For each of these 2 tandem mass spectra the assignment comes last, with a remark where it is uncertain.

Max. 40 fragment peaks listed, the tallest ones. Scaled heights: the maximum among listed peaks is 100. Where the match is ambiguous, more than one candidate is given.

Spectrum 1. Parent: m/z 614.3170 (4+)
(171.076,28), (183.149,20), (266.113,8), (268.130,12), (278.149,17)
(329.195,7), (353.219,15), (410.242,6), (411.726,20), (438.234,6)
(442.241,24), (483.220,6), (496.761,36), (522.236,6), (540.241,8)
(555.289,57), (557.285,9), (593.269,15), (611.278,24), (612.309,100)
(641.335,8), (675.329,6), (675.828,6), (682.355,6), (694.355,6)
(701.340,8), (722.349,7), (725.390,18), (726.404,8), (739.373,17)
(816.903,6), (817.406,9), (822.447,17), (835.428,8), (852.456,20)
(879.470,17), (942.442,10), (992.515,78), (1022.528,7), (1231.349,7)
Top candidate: GPP(+15.99)GSAGAPGKDGLNGLP(+15.99)GPIGP(+15.99)P(+15.99)GPR (possible, 50%); alternatively GP(+15.99)PGSAGAPGKDGLNGLP(+15.99)GPIGP(+15.99)P(+15.99)GPR (unlikely, 25%)
These differ only in where the modification sits.
Neutral mass: 2453.239 Da
What each peak is for the first candidate:
int. P(+15.99)G 171.076
b3 268.130
y5²⁺ 278.149
y3 329.195
y8²⁺ 411.726
int. P(+15.99)GPIG 438.234
y4 442.241
b6 483.220
y10²⁺ 496.761
b7-H2O 522.236
b7 540.241
y5 555.289
b8-H2O 593.269
b8 611.278
y6 612.309
b16²⁺ 675.329
b16²⁺ M+1 675.828
y7 725.390
b19²⁺ 816.903
b19²⁺ M+1 817.406
y8 822.447
y9 879.470
y10 992.515

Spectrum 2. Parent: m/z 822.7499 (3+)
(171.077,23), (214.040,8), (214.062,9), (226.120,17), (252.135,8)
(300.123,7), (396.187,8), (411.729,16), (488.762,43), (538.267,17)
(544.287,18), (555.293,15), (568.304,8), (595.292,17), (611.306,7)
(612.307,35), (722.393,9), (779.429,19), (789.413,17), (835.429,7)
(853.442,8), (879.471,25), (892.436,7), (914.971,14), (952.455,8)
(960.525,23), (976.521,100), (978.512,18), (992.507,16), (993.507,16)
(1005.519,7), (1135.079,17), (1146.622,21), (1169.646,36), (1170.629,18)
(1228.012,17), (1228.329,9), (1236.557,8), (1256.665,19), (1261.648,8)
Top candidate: GP(+15.99)P(+15.99)GPVGPSGKDGANGIPGPIGP(+15.99)P(+15.99)GPR (unlikely, 15%); alternatively GP(+15.99)P(+15.99)GPVGPSGKDGANGIPGPIGPP(+15.99)GP(+15.99)R (unlikely, 15%)
These differ only in where the modification sits.
Neutral mass: 2465.228 Da
What each peak is for the first candidate:
b2 171.077
int. PGP 252.135
y8²⁺ 411.729
y10²⁺ 488.762
y5-NH3 538.267
y5 555.293
y6-NH3 595.292
y6 612.307
y9 879.471
y10 976.521
y12 1146.622

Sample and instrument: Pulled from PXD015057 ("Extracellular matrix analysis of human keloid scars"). Sampled organism(s): Homo sapiens. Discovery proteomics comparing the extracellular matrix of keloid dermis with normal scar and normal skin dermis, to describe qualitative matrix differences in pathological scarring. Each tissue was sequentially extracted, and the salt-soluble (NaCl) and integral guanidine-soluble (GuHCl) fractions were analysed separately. Conditions of this sample: material: dermis (de-epithelialized skin); extract: 4 M guanidine hydrochloride (integral ECM fraction). Digestion enzyme: trypsin. What were the spectra measured on? Q Exactive.